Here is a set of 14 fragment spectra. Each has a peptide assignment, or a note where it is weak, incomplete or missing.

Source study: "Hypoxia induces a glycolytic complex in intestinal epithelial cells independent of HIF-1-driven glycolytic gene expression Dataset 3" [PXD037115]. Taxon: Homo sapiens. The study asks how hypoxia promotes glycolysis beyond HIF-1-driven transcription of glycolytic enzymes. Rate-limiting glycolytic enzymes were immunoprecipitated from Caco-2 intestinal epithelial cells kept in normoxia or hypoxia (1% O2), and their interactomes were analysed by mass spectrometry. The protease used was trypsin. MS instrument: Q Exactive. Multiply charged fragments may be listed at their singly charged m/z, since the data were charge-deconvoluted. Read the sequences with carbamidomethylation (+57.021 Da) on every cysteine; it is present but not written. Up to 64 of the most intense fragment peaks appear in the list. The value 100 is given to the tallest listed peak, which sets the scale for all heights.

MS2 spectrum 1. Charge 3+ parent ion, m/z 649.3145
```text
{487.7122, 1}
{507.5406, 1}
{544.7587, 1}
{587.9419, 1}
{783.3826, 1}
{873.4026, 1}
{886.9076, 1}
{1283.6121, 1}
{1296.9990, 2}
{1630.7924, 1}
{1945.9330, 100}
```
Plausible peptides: no reliable match

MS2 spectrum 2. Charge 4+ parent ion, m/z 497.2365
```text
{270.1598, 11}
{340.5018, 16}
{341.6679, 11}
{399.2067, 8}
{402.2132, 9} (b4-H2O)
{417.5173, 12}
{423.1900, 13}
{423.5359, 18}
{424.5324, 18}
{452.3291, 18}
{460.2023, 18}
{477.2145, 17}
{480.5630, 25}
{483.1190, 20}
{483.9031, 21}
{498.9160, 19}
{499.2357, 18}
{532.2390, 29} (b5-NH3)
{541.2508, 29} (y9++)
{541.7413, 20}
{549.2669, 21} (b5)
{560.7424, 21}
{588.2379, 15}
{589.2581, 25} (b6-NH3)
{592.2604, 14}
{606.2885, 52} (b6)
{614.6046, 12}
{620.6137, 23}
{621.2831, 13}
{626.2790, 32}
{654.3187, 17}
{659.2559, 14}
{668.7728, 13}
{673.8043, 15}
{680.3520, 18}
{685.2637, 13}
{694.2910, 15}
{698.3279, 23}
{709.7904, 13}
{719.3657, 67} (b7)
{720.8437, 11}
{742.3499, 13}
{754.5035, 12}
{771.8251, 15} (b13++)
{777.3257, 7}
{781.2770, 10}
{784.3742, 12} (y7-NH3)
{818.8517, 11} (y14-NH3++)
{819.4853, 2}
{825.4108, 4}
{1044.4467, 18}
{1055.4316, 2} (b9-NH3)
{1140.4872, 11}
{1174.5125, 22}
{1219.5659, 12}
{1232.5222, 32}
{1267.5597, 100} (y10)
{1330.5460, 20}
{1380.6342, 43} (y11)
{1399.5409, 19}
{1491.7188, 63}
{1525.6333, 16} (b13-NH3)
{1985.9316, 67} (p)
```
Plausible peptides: {"KGFSEGLWEIENNPTVK, carrying a calcium ion in place of two protons (+37.947 Da) at an undetermined site": "40%"}

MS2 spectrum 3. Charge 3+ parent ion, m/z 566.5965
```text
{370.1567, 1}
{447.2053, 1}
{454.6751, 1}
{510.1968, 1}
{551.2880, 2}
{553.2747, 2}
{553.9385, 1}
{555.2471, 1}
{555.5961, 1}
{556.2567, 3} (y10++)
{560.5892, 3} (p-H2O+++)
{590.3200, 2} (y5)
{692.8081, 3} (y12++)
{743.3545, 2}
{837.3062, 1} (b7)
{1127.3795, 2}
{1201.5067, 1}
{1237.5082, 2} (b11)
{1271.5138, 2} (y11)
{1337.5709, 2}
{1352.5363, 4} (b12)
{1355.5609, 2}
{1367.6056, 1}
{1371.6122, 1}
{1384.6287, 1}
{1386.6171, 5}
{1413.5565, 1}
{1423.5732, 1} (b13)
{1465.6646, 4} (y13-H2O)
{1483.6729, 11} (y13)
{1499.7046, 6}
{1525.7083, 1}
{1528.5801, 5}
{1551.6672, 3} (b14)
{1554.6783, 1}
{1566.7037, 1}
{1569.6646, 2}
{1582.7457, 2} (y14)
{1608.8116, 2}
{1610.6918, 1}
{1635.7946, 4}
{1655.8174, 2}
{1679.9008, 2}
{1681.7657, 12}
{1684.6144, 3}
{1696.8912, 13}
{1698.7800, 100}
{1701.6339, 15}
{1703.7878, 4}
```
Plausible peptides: {"DVVICPDASLEDAKK with a calcium ion in place of two protons (+37.947 Da); the site is not settled": "90%"}

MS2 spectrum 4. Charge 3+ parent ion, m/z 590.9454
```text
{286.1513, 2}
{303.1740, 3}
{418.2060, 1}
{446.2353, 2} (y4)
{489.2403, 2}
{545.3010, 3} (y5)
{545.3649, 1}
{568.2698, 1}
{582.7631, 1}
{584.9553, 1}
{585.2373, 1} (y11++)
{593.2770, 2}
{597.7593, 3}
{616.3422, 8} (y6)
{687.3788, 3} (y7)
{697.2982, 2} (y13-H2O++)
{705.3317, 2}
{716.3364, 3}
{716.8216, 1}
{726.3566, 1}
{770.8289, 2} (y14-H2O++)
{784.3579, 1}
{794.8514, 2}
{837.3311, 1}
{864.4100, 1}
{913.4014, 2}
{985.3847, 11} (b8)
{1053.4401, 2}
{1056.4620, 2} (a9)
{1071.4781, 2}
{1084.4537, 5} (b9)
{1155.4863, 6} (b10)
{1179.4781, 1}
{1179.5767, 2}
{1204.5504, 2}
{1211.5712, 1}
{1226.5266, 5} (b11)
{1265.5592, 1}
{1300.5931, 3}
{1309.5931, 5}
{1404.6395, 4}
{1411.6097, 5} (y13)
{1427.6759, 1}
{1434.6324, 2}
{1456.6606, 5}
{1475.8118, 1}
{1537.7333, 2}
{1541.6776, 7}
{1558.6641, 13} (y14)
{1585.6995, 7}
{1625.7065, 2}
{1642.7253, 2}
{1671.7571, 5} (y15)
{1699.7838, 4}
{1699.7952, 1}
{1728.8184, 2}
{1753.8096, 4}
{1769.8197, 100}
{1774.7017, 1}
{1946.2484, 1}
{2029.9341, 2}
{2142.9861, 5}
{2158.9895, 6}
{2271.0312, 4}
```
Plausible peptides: {"VIFLEDDDVAAVVDGR + a calcium ion in place of two protons (+37.947 Da) (site open)": "90%"}

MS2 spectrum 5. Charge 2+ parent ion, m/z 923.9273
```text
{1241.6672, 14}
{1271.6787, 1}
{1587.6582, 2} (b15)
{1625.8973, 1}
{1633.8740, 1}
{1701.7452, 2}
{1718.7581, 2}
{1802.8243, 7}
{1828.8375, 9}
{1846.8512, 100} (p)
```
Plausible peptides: {"SQVFSTAADGQTQVEIK plus a calcium ion in place of two protons (+37.947 Da), site not determined": "30%"}

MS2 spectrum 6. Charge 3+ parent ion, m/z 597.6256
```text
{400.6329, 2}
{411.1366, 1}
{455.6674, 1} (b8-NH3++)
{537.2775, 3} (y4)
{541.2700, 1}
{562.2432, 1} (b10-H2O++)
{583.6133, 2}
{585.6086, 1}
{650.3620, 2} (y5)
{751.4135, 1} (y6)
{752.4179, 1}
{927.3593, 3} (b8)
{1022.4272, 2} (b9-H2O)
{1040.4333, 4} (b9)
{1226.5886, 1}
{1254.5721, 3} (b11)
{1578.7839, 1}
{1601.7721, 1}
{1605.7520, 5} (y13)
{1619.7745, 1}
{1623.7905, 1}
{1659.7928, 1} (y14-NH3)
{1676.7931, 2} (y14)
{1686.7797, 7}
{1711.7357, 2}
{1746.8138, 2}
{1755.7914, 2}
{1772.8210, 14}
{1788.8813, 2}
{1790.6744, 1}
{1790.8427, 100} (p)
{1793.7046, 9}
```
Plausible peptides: {"NASEMIDKLTLTFNR, carrying a potassium ion in place of a proton (+37.956 Da) at an undetermined site": "40%"}

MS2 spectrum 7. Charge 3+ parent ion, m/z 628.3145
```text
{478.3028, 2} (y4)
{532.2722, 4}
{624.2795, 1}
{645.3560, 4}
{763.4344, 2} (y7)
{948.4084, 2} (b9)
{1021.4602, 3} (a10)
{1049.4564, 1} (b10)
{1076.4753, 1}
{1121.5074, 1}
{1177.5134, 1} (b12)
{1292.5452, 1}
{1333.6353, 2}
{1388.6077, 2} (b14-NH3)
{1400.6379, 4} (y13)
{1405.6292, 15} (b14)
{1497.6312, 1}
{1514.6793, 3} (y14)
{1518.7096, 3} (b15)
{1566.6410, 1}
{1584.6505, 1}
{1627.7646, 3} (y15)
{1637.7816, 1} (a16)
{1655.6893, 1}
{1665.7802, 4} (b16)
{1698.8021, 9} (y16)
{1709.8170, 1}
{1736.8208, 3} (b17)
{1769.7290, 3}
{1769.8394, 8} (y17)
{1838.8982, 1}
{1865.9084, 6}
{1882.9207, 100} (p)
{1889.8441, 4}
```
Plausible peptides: {"LAALNPESNTAGLDIFAK with a potassium ion in place of a proton (+37.956 Da); the site is not settled": "90%"}

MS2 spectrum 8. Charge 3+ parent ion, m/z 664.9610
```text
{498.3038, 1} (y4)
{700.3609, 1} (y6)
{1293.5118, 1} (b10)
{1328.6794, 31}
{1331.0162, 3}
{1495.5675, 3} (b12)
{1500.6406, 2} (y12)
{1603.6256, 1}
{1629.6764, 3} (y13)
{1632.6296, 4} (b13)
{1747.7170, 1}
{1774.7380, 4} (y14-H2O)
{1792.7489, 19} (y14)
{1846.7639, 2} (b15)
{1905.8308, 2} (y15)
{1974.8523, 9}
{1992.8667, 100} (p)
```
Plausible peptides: {"SIYEYYHALDSDHLTK with a calcium ion in place of two protons (+37.947 Da) (unlocalised)": "90%"}

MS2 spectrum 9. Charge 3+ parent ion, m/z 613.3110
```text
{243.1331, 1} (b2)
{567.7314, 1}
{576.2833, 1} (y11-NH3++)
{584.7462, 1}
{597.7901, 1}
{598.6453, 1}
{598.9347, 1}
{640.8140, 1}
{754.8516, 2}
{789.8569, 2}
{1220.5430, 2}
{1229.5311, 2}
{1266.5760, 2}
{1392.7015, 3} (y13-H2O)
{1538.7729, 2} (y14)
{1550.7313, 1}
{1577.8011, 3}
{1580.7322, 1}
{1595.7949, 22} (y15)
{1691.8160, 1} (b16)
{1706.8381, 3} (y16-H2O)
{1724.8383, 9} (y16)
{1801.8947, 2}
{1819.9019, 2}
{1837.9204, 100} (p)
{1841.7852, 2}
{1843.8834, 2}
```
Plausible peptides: {"LEGQLEALSLEASQALK, carrying a calcium ion in place of two protons (+37.947 Da) at an undetermined site": "30%"}

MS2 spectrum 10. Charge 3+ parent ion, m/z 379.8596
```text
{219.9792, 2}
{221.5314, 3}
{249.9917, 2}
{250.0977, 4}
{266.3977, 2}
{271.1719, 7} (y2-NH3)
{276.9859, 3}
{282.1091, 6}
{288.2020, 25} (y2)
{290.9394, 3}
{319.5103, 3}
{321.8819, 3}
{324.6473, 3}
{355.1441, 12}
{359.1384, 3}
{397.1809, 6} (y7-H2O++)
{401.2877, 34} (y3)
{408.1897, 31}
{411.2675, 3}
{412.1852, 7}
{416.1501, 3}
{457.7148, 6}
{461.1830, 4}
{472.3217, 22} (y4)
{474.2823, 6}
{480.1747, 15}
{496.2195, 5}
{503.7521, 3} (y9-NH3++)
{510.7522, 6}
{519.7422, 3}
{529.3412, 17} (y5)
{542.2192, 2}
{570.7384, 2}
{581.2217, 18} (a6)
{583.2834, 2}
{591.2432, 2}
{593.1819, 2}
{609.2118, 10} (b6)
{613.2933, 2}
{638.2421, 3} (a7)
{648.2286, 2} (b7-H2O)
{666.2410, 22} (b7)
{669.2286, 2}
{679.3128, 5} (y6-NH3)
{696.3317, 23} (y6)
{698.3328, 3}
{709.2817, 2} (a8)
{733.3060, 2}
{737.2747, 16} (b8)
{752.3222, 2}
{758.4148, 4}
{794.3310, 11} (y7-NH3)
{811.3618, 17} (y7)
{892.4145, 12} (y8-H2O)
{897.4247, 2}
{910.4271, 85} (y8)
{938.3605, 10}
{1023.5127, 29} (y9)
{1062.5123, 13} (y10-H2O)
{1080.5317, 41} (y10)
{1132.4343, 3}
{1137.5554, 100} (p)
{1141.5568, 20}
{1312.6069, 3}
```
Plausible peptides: {"GGIVDEGALLR plus a calcium ion in place of two protons (+37.947 Da), site not determined": "90%"}

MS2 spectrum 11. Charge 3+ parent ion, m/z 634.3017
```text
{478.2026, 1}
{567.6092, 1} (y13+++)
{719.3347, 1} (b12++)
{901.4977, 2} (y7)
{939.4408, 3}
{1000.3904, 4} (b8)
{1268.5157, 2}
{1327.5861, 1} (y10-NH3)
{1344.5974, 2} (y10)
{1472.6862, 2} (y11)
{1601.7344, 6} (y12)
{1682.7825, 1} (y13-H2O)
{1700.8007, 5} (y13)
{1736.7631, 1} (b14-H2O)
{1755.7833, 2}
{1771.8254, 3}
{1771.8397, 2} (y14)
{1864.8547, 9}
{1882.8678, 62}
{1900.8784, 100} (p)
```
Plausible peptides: {"EAVEKEFEPLLNWMK with a potassium ion in place of a proton (+37.956 Da) (unlocalised)": "40%"}

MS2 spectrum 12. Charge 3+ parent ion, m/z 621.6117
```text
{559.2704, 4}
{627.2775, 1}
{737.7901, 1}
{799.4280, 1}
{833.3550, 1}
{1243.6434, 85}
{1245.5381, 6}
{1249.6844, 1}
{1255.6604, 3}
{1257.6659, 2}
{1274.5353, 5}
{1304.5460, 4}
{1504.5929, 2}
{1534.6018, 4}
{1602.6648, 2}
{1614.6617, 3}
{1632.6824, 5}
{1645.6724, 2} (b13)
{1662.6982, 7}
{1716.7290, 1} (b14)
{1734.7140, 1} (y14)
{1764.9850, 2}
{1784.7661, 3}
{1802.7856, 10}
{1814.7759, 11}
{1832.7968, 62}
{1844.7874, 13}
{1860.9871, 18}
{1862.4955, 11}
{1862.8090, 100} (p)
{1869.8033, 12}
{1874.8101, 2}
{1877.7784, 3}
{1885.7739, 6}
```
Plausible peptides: {"KDNCTAKEWTFPEAK, carrying a potassium ion in place of a proton (+37.956 Da) at an undetermined site": "25%", "MVPEDIKPCCNWDAK": "15%"}

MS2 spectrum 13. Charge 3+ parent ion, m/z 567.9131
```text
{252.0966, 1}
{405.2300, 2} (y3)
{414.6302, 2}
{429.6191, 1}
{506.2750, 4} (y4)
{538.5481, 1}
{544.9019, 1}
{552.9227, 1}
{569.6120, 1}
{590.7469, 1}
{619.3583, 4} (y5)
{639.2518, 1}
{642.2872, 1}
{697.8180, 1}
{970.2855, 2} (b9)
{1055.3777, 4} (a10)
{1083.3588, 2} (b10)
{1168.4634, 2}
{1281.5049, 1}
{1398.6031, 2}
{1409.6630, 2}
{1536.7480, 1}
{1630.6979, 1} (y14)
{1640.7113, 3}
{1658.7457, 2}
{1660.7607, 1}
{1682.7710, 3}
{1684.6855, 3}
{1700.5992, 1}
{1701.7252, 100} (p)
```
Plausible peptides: {"AGDMENAENILTVMR plus a calcium ion in place of two protons (+37.947 Da), site not determined": "40%"}

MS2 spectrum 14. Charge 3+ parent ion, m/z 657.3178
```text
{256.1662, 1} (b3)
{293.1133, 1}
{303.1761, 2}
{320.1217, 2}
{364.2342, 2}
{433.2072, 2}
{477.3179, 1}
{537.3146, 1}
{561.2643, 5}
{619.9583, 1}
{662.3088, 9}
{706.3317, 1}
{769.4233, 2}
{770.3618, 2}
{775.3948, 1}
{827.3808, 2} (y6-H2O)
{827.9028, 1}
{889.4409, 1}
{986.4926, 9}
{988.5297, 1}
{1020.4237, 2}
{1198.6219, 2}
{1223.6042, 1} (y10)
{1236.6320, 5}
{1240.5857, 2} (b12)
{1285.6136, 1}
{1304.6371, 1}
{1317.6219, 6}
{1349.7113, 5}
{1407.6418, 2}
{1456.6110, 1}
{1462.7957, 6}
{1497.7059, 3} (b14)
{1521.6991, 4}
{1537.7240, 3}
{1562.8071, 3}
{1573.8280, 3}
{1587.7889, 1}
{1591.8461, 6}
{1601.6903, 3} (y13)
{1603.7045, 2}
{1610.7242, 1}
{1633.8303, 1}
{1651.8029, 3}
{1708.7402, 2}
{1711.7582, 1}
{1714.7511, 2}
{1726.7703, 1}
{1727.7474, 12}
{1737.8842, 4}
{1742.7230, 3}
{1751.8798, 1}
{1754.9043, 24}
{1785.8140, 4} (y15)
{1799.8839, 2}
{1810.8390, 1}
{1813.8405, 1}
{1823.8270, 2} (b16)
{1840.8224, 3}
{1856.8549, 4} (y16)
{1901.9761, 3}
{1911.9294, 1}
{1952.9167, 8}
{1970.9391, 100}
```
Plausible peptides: {"LAALPENPPAIDWAYYK plus a calcium ion in place of two protons (+37.947 Da), site not determined": "40%"}